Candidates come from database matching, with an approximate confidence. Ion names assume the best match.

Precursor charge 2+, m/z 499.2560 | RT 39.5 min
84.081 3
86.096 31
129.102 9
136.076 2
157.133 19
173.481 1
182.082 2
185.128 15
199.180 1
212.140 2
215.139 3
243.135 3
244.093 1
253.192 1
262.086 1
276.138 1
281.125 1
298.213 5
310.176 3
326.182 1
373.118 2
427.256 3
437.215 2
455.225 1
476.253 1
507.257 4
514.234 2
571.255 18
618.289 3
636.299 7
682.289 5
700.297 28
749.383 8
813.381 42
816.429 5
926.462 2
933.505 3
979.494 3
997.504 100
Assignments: imm(K-NH3) = 84.08; imm(L/I) = 86.10; imm(Y) = 136.08; a2 = 157.13; y1 = 182.08; b2 = 185.13; internal-IE-CO = 215.14; internal-IE = 243.14; internal-EGG = 244.09; internal-GGM[+15.9949] = 262.09; internal-M[+15.9949]K = 276.14; b3 = 298.21; y2 = 310.18; b4 = 427.26; y8-NH3²⁺ = 455.23; y5-CH4SO = 507.26; y4 = 514.23; y5 = 571.26; y6-CH4SO = 636.30; y6-H2O = 682.29; y6 = 700.30; y7-CH4SO = 749.38; y7 = 813.38; b8 = 816.43; y8 = 926.46; prec = 997.50
Likeliest peptide: ALIEGGM[+15.9949]KY (99%)
Mods: oxidation on M7; Mass error: +2.4 ppm; Backbone bonds with an ion: 7 of 8; Precursor neutral mass: 996.497 Da

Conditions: In terms of species, the sample is from Homo sapiens. Sample details: run type: fraction series; strain: SK-N-MC expressing HLA-A*02:01; material: cells; health: Ewing sarcoma; treatment: untreated; extract: HLA class I peptides (bb7.2 immunoprecipitation); fraction: 8. Measurement was carried out with no protease digestion. Run on Orbitrap Fusion.